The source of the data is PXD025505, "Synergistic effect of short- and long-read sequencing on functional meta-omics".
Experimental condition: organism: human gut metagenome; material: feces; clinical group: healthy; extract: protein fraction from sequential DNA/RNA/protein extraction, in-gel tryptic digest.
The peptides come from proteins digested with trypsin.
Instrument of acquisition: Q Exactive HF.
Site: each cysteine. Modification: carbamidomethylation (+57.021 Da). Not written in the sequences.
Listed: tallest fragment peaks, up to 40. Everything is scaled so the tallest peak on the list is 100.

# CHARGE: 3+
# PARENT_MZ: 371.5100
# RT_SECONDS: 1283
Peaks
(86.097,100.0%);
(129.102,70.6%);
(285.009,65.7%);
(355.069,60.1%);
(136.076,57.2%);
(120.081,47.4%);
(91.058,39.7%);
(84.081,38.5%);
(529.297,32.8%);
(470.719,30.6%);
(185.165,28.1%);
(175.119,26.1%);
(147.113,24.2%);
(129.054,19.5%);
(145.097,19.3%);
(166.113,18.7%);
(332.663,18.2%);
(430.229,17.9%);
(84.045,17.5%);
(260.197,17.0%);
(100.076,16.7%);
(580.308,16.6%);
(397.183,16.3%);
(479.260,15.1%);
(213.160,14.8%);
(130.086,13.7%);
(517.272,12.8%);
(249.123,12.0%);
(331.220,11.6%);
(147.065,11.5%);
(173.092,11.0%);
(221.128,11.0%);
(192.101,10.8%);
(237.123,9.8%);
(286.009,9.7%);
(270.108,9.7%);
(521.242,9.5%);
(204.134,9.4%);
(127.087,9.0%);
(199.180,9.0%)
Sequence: ATFESMDRR
Estimated probability: 99%
Could also be: none
Elemental formula: C45H73N15O16S
Theoretical neutral mass: 1111.5080 Da
Mass error: +0.1 ppm
Backbone bonds with an ion: 6 of 8
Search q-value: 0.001
Observed mass: 1111.508 Da
Order taken from the database: S5-D7
Matched peaks: 175.119 -> y(1), 331.220 -> y(2), 166.113 -> y(2)^2, 332.663 -> y(5)^2, 397.183 -> y(6)^2, 470.719 -> y(7)^2, 521.242 -> y(8)^2, 173.092 -> b(2), 145.097 -> a(2), 84.045 -> imm(E-H2O), 120.081 -> imm(F)